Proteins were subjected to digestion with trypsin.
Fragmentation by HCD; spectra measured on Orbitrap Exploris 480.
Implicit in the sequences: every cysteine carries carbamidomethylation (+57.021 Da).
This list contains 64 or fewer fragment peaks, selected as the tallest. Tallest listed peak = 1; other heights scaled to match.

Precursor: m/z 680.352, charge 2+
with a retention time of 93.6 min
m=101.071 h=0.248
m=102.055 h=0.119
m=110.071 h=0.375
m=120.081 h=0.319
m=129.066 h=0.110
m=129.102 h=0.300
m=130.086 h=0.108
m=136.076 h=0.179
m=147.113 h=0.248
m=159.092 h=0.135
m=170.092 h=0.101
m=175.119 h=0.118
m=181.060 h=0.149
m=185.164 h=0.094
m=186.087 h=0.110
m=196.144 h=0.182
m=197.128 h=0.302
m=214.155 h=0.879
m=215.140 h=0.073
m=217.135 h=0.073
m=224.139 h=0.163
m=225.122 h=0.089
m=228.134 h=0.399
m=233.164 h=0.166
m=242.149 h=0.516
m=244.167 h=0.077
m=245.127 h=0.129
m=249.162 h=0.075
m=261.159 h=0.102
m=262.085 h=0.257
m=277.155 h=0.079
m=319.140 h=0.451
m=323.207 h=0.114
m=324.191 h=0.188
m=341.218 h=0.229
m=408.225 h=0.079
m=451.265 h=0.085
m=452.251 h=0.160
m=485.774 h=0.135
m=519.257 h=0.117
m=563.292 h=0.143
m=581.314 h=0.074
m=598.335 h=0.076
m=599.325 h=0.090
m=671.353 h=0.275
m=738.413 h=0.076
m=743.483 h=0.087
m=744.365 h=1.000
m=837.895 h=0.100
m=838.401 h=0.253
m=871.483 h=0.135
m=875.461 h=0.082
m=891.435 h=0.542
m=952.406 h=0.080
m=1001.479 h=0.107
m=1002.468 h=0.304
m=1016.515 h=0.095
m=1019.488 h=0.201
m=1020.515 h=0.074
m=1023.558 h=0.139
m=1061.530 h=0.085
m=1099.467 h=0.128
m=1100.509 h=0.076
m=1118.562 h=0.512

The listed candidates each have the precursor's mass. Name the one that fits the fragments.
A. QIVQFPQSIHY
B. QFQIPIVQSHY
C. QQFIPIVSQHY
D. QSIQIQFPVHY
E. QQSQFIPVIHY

A fits best. Match counts for b and y ions: 8 for A, 1 for B, 1 for C, 1 for D and 1 for E.

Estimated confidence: near certain
Peak assignments: 101.071: a1, 110.071: immonium H, 120.081: immonium F, 136.076: immonium Y, 214.155: a2, 217.135: int(FP-CO), 224.139: b2-H2O, 225.122: b2-NH3, 228.134: int(VQ), 242.149: b2, 245.127: int(FP), 319.140: y2, 323.207: b3-H2O, 324.191: b3-NH3, 341.218: b3, 451.265: b4-H2O, 452.251: b4-NH3, 519.257: y4, 563.292: int(PQSIH), 598.335: b5-H2O, 671.353: p-H2O²⁺, 744.365: y6, 891.435: y7, 1001.479: y8-H2O, 1002.468: y8-NH3, 1019.488: y8, 1023.558: b9-H2O, 1118.562: y9